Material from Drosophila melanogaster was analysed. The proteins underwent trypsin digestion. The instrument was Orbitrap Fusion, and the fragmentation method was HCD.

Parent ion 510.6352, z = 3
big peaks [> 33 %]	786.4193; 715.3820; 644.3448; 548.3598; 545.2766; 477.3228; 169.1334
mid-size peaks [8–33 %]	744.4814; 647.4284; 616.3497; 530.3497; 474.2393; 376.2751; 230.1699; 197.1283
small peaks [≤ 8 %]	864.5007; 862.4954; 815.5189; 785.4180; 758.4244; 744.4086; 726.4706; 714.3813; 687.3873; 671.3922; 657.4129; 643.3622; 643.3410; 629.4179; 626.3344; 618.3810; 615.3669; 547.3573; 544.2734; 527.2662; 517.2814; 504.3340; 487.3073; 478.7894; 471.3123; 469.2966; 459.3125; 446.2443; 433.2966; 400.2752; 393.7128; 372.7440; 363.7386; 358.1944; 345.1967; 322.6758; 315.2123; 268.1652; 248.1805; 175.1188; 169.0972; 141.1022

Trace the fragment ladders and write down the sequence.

Precursor (3+) at m/z 510.6352: neutral mass 1528.884 Da.

y ions: C-terminus first, starting mass water plus a proton (19.018):
y1 376.2751: +357.2573 = K(+229.16)
y2 477.3228: +101.0477 = T
y3 548.3598: +71.0370 = A
y4 647.4284: +99.0686 = V
y5 744.4814: +97.0530 = P
y6 815.5189: +71.0375 = A
From: last y ion; to: whole peptide (MH+); difference: 714.37 = unidentified residues

b ladder as read from the N-terminus, with a proton (1.007) as the base:
b1 345.1967: +344.1894 = D with the terminal +229.16
b2 474.2393: +129.0426 = E
b3 545.2766: +71.0373 = A
b4 644.3448: +99.0682 = V
b5 715.3820: +71.0372 = A
b6 786.4193: +71.0373 = A

Peptide: [+229.1629]-DEAVAAPVATK[+229.1629] | calculated mass: 1528.887 Da.

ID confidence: 0.99
Fragment ions:
141.10 → int AP-CO
169.10 → int AP
169.13 → int PV-CO
197.13 → int PV
230.17 → intact tag
268.17 → int APV
315.21 → y4-H2O^2
345.20 → b1
363.74 → y5-H2O^2
372.74 → y5^2
376.28 → y1
446.24 → a2
459.31 → y2-H2O
474.24 → b2
477.32 → y2
517.28 → a3
527.27 → b3-H2O
530.35 → y3-H2O
545.28 → b3
548.36 → y3
616.35 → a4
626.33 → b4-H2O
629.42 → y4-H2O
644.34 → b4
647.43 → y4
687.39 → a5
715.38 → b5
726.47 → y5-H2O
744.48 → y5
758.42 → a6
786.42 → b6
815.52 → y6